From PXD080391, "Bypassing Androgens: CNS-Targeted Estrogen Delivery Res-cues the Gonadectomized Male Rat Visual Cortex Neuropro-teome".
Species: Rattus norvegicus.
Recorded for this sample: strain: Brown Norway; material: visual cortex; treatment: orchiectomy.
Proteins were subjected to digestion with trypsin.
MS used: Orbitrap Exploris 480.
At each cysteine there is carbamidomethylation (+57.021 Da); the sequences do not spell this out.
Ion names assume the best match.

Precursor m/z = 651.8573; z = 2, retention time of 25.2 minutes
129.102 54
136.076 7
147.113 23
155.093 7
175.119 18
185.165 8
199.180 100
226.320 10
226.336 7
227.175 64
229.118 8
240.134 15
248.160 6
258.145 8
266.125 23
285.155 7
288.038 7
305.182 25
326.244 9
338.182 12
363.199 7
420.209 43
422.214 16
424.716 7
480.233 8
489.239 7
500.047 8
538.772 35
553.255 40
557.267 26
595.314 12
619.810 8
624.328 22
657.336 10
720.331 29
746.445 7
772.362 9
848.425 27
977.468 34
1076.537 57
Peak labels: 147.113 -> y1 +K, 248.160 -> y2 +T, 305.182 -> y3 +G, 420.209 -> y4 +N[Deamidated], 557.267 -> y5 +H, 720.331 -> y6 +Y, 848.425 -> y7 +K, 424.716 -> y7²⁺, 977.468 -> y8 +E, 489.239 -> y8²⁺, 1076.537 -> y9 +V, 538.772 -> y9²⁺, 595.314 -> y10²⁺ +I, 227.175 -> b2 +LI, 326.244 -> b3 +V, 746.445 -> b6 +EKY, 129.102 -> y1-H2O, 480.233 -> y8-H2O²⁺, 199.180 -> a2, 229.118 -> int(VE), 240.134 -> int(EK-H2O), 258.145 -> int(EK), 136.076 -> imm(Y)
Peptide: LIVEKYHN[Deamidated]GTK (very high)
Mods: deamidation on N8; Precursor mass error: +1.6 ppm; Share of listed intensity explained: 74%; Bond coverage: 10 of 10; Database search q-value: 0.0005; Source protein: 2',3'-cyclic-nucleotide 3'-phosphodiesterase (Cnp, P13233); Protein's organism: Rattus norvegicus; Neutral mass: 1301.700 Da; Stretches of unproven order: none